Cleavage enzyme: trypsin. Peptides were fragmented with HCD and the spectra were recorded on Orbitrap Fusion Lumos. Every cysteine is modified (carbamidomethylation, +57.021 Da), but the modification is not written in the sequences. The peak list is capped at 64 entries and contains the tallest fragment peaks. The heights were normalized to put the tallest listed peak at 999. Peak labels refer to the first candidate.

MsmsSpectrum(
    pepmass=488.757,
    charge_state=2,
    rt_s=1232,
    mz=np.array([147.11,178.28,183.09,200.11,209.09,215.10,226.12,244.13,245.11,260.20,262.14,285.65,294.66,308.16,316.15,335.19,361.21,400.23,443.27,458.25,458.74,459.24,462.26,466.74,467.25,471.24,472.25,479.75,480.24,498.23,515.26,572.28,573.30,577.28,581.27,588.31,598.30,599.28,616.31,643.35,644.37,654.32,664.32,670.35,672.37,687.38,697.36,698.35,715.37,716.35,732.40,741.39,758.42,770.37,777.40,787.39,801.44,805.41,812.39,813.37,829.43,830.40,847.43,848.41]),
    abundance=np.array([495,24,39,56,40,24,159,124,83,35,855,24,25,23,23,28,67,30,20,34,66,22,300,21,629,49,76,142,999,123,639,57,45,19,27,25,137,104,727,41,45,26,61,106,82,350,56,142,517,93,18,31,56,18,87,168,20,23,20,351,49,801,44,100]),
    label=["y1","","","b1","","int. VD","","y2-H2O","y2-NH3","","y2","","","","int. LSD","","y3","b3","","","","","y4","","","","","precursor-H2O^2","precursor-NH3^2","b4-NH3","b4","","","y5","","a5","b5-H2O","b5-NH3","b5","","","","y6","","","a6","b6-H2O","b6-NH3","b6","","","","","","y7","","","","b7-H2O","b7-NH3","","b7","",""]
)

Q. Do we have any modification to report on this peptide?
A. Yes, it carries carbamylation on the N-terminus.

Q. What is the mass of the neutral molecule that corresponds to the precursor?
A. Applying (m/z − 1.00728) × 2 yields 975.499 Da.

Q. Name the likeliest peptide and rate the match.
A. [+43.0058]-RLSDTVDK
Confidence in the match: 90%
Competing matches: n/a

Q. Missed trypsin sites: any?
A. Uncut after R1; total 1.